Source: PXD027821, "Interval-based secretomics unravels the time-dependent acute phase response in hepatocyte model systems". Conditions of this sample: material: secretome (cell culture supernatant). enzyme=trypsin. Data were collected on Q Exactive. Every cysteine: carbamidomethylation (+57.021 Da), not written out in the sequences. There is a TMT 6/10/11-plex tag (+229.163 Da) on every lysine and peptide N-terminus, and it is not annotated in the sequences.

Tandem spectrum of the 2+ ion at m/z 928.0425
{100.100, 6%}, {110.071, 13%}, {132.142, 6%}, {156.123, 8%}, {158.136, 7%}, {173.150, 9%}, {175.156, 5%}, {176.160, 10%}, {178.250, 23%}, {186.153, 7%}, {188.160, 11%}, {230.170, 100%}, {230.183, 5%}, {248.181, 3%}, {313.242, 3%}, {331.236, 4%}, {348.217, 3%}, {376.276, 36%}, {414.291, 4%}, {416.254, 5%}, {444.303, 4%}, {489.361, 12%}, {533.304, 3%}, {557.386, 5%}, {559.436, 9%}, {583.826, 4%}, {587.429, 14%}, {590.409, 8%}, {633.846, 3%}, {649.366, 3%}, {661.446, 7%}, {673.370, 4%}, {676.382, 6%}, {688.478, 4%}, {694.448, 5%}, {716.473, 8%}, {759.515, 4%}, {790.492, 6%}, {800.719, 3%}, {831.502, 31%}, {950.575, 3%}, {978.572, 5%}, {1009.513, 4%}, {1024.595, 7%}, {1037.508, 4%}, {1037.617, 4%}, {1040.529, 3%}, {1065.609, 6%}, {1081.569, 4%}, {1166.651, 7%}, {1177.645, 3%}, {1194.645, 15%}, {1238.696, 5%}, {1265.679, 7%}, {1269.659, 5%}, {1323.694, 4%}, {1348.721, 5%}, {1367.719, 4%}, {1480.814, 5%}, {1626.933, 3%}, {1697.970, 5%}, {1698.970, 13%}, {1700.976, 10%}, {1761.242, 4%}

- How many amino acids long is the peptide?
  Number of residues: 10.

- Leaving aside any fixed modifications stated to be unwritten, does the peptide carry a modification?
  None to report.

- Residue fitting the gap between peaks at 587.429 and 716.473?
  The gap equals 129.044 and corresponds to glutamate (E), which has a residue mass of 129.043.

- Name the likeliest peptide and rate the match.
  1) KEDFSEATLK | high

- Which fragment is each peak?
  230.170 -> whole tag, 376.276 -> y1, 489.361 -> y2, 533.304 -> b5++, 559.436 -> a1, 587.429 -> b1, 590.409 -> y3, 661.446 -> y4, 688.478 -> a2, 716.473 -> b2, 790.492 -> y5, 831.502 -> b3, 950.575 -> a4, 978.572 -> b4, 1024.595 -> y7, 1065.609 -> b5, 1166.651 -> a6, 1194.645 -> b6, 1265.679 -> b7, 1348.721 -> b8-H2O

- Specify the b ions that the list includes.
  b1, b2, b3, b4, b5, b6 and b7.

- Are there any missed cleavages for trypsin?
  1, namely after K1.